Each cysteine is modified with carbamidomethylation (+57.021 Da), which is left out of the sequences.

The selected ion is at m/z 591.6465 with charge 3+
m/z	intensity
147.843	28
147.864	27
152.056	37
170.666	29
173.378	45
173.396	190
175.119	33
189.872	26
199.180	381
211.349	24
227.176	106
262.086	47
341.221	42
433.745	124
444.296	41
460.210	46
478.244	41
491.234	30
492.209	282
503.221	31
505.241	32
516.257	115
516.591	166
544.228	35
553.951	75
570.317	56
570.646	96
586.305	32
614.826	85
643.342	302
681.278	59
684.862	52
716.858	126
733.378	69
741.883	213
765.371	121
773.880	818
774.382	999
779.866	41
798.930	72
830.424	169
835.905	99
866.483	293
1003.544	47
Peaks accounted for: {"y1 +R": 175.12, "y4 +GVL": 444.30, "y8": 866.48, "y8^2": 433.75, "y9 +H": 1003.54, "y11^2 +PQ": 614.83, "y12^2 +G": 643.34, "y13^2 +M(ox)": 716.86, "y13^3": 478.24, "y14^2 +N": 773.88, "y14^3": 516.26, "y15^2 +I": 830.42, "y15^3": 553.95, "b2 +II": 227.18, "b3 +N": 341.22, "y13-64^2": 684.86, "y14-64^2": 741.88, "y14-17^2": 765.37, "a2": 199.18, "p-64^3": 570.32, "int. NM(ox)": 262.09, "y14^3 iso1": 516.59, "p-64^3 iso1": 570.65, "y14^2 iso1": 774.38}
Candidate peptides:
1. IINM(ox)GPQHPSTHGVLR	99%
Theoretical neutral mass: 1771.9152 Da | Precursor error: +1.4 ppm | Explained intensity: 79% | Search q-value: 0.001 | From protein: NADH-quinone oxidoreductase subunit D (nqo4, A0A0D8FXH2) | Residues: 68-83 | Taxon: Ferrimicrobium acidiphilum | Neutral mass: 1771.918 Da

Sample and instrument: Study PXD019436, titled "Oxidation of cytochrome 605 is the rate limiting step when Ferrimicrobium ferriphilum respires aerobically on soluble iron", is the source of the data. The sample was obtained from Ferrimicrobium acidiphilum DSM 19497. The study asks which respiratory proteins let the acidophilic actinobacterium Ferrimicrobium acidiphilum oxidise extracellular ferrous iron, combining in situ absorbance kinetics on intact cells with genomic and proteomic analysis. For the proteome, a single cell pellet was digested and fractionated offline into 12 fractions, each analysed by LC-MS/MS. Recorded for this sample: run type: fraction series; strain: DSM 19497; material: cells; fraction: basic reverse phase fraction 10. Proteins were subjected to digestion with trypsin. Recorded with HCD fragmentation (instrument: Orbitrap Fusion).